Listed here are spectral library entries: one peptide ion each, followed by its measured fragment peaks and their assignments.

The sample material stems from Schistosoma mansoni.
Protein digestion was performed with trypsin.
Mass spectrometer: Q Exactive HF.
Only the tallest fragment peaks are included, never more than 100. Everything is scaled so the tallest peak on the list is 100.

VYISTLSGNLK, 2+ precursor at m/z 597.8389
819.46[100] (y8),
235.14[83] (a2),
136.08[78] (Y immonium),
932.54[71] (y9),
263.14[47] (b2),
86.10[36] (L/I immonium),
518.29[31] (y5),
732.42[24] (y7),
631.38[18] (y6),
431.26[12] (y4),
249.16[10] (internal YI-CO),
84.08[9] (K-NH3 immonium),
257.20[9],
1095.60[8] (y10),
801.45[8] (y8-H2O),
284.16[8] (internal IST-H2O),
673.36[8],
743.37[7],
713.42[6],
201.12[6] (internal IS),
374.24[6] (y3),
147.11[6] (y1),
914.53[6] (y9-H2O),
173.13[5] (internal IS-CO),
260.20[5] (y2),
517.20[5],
895.45[5],
783.43[5],
664.40[5],
187.07[5],
130.09[4] (y1-NH3),
371.19[4],
141.07[3],
802.43[3] (y8-NH3),
779.45[3],
84.04[3],
656.33[2],
780.44[2],
141.10[2],
1008.54[2],
1007.52[2],
637.33[2],
414.23[2] (y4-NH3),
786.44[2],
579.31[2],
665.39[2],
376.22[2] (b3),
1057.55[2],
143.08[2],
742.42[2],
159.08[2],
501.27[2] (y5-NH3),
901.51[2],
402.13[2],
294.18[2],
175.12[2],
402.10[2],
920.51[2],
343.13[2],
818.66[2],
429.22[1],
480.25[1],
88.96[1],
183.11[1] (internal IS-H2O),
187.14[1] (internal TL-CO),
302.17[1] (internal IST),
120.08[1],
709.35[1],
203.10[1],
687.38[1],
215.14[1] (internal TL),
485.27[1],
638.32[1],
277.15[1] (internal YI),
628.33[1],
365.22[1],
186.12[1],
354.25[1],
87.06[1] (N immonium),
594.58[1],
543.24[1],
200.14[1],
159.11[1],
525.23[1],
266.15[1],
445.24[1] (b4-H2O),
396.22[1],
258.11[1],
443.89[1],
500.28[1] (y5-H2O),
608.60[1],
99.73[1]
Posterior probability: 99%